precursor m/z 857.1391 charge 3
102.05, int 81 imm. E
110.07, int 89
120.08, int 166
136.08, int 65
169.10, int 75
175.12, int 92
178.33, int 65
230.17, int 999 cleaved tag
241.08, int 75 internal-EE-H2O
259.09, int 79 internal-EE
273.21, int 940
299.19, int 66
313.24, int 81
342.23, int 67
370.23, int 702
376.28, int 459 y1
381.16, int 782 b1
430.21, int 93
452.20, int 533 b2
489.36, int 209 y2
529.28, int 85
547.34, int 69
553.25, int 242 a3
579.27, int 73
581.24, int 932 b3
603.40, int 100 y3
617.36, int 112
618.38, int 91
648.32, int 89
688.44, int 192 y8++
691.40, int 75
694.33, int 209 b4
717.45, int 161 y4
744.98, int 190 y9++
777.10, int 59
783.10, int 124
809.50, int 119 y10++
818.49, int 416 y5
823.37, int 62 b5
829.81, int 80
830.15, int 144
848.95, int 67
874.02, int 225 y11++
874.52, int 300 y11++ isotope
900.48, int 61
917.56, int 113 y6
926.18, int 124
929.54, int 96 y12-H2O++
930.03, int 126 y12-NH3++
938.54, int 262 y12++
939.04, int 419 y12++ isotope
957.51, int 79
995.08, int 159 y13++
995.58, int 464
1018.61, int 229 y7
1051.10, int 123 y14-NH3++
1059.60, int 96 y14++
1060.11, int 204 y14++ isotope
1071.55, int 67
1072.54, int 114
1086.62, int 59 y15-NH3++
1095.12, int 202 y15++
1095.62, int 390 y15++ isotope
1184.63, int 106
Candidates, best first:
- [TMT6plex]-C[Trioxidation]AELEEELK[TMT6plex]TVTNNLK[TMT6plex], 0.90
Elemental formula: C101[13C]12H192N23[15N]3O38S; Cleavages seen: 15 of 15; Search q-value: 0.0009; Source protein: Tropomyosin alpha-1 chain (Tpm1, P58771); Position in protein: 190-205; Neutral mass: 2568.395 Da

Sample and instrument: The sample was sourced from Mus musculus. Recorded for this sample: strain: C57BL/6J; material: quadriceps muscle; extract: TiO2 phosphopeptide enrichment (acetyl-lysine flow-through); sex: male; mixed groups: young, aged, aged + Corylin, pooled reference. Enzymatic digestion was performed using trypsin. The data come from Orbitrap Fusion Lumos.